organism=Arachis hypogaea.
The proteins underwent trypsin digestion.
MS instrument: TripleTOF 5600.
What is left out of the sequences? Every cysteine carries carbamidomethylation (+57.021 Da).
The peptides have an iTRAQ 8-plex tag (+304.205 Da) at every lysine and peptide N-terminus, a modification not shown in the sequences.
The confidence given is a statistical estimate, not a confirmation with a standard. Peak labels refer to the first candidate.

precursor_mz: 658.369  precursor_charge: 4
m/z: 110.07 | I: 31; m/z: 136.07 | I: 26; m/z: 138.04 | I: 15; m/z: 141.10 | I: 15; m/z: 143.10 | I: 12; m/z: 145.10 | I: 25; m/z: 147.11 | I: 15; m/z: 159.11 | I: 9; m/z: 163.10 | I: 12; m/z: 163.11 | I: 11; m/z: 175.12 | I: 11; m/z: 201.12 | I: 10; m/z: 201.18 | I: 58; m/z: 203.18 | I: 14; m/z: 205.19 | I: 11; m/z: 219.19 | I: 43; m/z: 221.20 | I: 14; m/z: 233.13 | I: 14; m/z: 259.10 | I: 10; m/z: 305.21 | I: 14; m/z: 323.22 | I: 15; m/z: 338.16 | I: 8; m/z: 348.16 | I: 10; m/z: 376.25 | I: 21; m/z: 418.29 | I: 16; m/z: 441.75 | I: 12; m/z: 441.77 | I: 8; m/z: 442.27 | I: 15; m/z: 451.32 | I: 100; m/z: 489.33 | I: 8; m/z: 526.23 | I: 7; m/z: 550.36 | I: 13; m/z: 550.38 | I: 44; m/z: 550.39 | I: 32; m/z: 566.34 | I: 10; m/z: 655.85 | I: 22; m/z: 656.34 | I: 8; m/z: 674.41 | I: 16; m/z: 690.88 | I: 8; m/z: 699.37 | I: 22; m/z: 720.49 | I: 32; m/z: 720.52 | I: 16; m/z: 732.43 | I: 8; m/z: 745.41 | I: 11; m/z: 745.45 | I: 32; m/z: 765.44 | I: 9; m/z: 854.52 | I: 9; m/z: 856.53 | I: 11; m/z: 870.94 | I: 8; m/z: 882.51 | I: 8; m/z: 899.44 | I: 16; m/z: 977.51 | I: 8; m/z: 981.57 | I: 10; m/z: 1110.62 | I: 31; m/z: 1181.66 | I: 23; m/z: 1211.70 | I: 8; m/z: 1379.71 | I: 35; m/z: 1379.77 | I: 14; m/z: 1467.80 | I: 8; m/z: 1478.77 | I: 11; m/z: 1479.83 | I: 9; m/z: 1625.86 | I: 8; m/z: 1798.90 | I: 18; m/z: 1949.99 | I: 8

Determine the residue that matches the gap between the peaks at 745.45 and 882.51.
The two peaks differ by 137.06; this matches histidine (H), residue mass 137.06.

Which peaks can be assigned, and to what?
{"y1 +K": 451.32, "y2 +V": 550.39, "y4 +GI": 720.49, "b1 +A": 376.25, "b2 +I": 489.33, "b4 +NA": 674.41, "b5 +A": 745.45, "b6 +H": 882.51, "b6 2+": 441.75, "b7 +V": 981.57, "b8 +E": 1110.62, "b9 +A": 1181.66, "b10 2+ +E": 655.85, "b11 2+ +S": 699.37, "b13 +VE": 1625.86, "b14 2+ +N(+0.98)": 870.94, "b15 2+ +G": 899.44, "b11-H2O": 1379.71, "b12-H2O": 1478.77, "b17-H2O": 1949.99, "imm. H": 110.07}

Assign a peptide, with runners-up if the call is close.
AINAAHVEAESVEN(+0.98)GIGIVK (0.95)

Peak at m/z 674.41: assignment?
The annotation at m/z 674.41 is b4, which stands for the first 4 residues (AINA), charge 1+.